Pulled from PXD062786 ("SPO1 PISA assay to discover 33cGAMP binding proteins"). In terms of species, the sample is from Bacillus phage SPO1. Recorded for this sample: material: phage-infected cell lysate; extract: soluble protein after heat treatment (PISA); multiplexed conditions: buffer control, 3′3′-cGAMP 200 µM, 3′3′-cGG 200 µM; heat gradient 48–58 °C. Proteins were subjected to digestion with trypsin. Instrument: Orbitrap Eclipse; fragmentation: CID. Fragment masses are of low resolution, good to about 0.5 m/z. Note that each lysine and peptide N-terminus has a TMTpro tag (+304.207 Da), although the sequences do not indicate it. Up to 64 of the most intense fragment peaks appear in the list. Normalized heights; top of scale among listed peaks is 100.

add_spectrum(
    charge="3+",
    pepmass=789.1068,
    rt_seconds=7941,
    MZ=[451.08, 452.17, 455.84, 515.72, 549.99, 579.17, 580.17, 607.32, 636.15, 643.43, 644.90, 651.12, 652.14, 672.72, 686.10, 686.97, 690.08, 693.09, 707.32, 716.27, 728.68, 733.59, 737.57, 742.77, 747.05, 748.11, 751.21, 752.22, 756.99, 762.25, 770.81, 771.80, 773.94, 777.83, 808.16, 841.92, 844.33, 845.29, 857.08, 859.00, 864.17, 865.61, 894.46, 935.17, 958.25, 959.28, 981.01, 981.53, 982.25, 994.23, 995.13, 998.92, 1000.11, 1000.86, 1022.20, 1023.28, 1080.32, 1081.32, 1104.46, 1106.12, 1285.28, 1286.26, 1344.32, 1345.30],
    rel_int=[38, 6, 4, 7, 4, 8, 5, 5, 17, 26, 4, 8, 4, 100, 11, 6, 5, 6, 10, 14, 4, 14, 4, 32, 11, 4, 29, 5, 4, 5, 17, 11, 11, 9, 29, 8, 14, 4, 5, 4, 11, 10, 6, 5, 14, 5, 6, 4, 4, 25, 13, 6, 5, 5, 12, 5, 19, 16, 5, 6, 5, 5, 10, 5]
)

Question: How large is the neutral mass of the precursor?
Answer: 2364.299 Da, obtained as 3 × (m/z − 1.00728).

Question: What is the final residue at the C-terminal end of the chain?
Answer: Lysine, symbol K.

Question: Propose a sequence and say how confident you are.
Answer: EDVVYAVPGHPFVAEK [0.95]

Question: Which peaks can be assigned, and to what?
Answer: {"y1": 451.08, "y1 M+1": 452.17, "y9(2+)": 643.43, "y3": 651.12, "y3 M+1": 652.14, "b10(2+)": 686.10, "b4": 747.05, "b4 M+1": 748.11, "b12(2+)": 808.16, "y6": 994.23, "y6 M+1": 995.13, "b7": 1080.32, "b7 M+1": 1081.32}